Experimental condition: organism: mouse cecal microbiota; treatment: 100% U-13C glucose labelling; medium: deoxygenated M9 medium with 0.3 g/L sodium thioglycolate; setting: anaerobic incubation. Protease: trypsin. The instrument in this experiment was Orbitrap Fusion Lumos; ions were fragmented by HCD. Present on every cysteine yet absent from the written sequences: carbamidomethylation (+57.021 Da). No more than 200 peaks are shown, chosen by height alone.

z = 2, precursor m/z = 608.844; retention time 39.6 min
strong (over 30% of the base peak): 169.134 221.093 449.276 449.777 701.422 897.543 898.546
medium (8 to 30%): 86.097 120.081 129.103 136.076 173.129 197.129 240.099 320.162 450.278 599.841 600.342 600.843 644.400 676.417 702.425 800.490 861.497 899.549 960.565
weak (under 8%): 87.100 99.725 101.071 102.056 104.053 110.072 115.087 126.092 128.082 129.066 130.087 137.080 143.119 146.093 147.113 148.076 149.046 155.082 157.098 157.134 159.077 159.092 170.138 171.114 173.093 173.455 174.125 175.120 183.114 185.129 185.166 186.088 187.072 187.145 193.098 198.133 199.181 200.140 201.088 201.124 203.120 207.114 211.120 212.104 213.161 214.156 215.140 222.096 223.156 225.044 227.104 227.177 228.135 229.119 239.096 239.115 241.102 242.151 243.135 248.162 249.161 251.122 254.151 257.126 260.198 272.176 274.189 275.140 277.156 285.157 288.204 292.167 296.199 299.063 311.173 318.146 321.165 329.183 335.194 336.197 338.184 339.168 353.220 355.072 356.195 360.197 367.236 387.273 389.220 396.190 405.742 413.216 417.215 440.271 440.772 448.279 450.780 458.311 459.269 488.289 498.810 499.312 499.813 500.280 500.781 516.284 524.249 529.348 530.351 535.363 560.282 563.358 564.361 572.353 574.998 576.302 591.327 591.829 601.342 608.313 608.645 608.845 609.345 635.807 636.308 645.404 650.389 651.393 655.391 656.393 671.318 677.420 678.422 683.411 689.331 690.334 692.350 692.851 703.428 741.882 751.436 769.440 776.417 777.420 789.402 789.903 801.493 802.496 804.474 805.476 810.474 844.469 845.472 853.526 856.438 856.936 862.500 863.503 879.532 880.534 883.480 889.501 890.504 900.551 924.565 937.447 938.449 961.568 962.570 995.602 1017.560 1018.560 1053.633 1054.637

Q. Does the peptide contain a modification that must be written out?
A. No, nothing to report.

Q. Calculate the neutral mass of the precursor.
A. The value is 1215.673 Da, the product of (m/z − 1.00728) and 2.

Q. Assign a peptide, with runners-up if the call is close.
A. {"QQVGQFAALVR": "secure, 99%"}

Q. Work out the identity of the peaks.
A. L/I immonium at 86.097 | L/I immonium M+1 at 87.100 | a1 at 101.071 | F immonium at 120.081 | y1 at 175.120 | b2-H2O at 239.115 | b2-NH3 at 240.099 | b2-NH3 M+1 at 241.102 | b2 at 257.126 | y2 at 274.189 | internal QVG at 285.157 | b3-H2O at 338.184 | b3-NH3 at 339.168 | b3 at 356.195 | y3 at 387.273 | b4-NH3 at 396.190 | b4 at 413.216 | y4 at 458.311 | b5-NH3 at 524.249 | y5 at 529.348 | y5 M+1 at 530.351 | precursor-H2O^2 at 599.841 | precursor-H2O^2 M+1 at 600.342 | precursor-H2O^2 M+2 at 600.843 | precursor-H2O^2 M+3 at 601.342 | precursor^2 at 608.845 | precursor^2 M+1 at 609.345 | b6-NH3 at 671.318 | y6 at 676.417 | y6 M+1 at 677.420 | y6 M+2 at 678.422 | y7 at 804.474 | y7 M+1 at 805.476 | y8-NH3 at 844.469 | y8-NH3 M+1 at 845.472 | y8 at 861.497 | y8 M+1 at 862.500 | y8 M+2 at 863.503 | y9 at 960.565 | y9 M+1 at 961.568 | y9 M+2 at 962.570
Another precursor seems to contribute: YGVPVGPVLSTK, charge 2, m/z 608.85; its peaks: y1 at 147.113 | b2 at 221.093 | y2 at 248.162 | b3 at 320.162 | y3 at 335.194 | b4 at 417.215 | y4 at 448.279 | b5 at 516.284 | y6 at 644.400 | y7 at 701.422 | y8 at 800.490 | y9 at 897.543 | y11 at 1053.633